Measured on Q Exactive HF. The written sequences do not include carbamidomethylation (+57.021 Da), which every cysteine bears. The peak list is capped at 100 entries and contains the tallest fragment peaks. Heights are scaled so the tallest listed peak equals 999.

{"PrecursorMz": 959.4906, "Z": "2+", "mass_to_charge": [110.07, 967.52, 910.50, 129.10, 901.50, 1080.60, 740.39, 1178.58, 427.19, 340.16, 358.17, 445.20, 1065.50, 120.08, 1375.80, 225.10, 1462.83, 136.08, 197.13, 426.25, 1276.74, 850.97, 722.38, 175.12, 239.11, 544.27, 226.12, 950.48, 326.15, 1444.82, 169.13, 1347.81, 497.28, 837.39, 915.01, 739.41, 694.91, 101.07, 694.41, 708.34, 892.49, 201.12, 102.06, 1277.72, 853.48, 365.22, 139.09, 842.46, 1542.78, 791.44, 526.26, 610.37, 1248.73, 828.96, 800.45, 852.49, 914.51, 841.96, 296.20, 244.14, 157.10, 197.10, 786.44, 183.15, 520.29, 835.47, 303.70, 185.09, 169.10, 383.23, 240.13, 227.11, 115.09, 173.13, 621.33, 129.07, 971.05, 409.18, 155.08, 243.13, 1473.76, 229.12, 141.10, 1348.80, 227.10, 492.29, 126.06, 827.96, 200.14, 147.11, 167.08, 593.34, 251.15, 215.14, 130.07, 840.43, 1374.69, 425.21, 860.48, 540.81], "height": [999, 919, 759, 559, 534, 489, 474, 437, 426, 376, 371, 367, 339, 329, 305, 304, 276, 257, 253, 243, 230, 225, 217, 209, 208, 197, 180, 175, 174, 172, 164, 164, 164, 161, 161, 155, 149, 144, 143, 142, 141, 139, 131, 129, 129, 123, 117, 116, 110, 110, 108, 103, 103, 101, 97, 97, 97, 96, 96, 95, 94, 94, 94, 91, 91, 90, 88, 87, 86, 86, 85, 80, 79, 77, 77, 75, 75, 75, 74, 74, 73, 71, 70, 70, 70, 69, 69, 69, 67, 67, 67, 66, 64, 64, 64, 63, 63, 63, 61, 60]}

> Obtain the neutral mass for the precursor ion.
1916.967 Da, obtained as 2 × (m/z − 1.00728).

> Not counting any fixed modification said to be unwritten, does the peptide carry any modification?
Yes, report phosphorylation on S4.

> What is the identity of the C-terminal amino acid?
Residue: threonine (T).

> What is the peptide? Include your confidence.
1. SRLS[Phospho]AIEIDIPVVSHTT (probable, 95%)

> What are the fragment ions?
| m/z | ion |
|---|---|
| 102.06 | y1-H2O |
| 110.07 | immonium H |
| 169.13 | int PV-CO |
| 197.10 | int SH-CO |
| 197.13 | int PV |
| 201.12 | int ID-CO |
| 215.14 | int IE-CO |
| 225.10 | int SH |
| 227.11 | b2-NH3 |
| 229.12 | int ID |
| 239.11 | int HT |
| 243.13 | int IE |
| 244.14 | b2 |
| 296.20 | int PVV |
| 326.15 | int SHT |
| 340.16 | y3-H2O |
| 358.17 | y3 |
| 383.23 | int PVVS |
| 425.21 | int VSHT |
| 426.25 | b4-H3PO4 |
| 427.19 | y4-H2O |
| 445.20 | y4 |
| 497.28 | b5-H3PO4 |
| 520.29 | int PVVSH |
| 526.26 | y5-H2O |
| 540.81 | b10-H3PO4²⁺ |
| 544.27 | y5 |
| 610.37 | b6-H3PO4 |
| 621.33 | int PVVSHT |
| 708.34 | b6 |
| 722.38 | y7-H2O |
| 739.41 | b7-H3PO4 |
| 740.39 | y7 |
| 800.45 | b15-H3PO4²⁺ |
| 835.47 | y8-H2O |
| 837.39 | b7 |
| 840.43 | b15-H2O²⁺ |
| 850.97 | b16-H3PO4²⁺ |
| 852.49 | b8-H3PO4 |
| 853.48 | y8 |
| 910.50 | precursor-H3PO4²⁺ |
| 967.52 | b9-H3PO4 |
| 1065.50 | b9 |
| 1080.60 | b10-H3PO4 |
| 1178.58 | b10 |
| 1276.74 | b12-H3PO4 |
| 1277.72 | b12-H3PO4 isotope |
| 1374.69 | b12 |
| 1375.80 | b13-H3PO4 |
| 1462.83 | b14-H3PO4 |
| 1473.76 | b13 |
| 1542.78 | b14-H2O |

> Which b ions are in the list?
b2, b6, b7, b9, b10, b12 and b13.

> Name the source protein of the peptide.
Claudin-12 (CLDN12, P56749), residues 228 to 244.

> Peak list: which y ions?
y3, y4, y5, y7 and y8.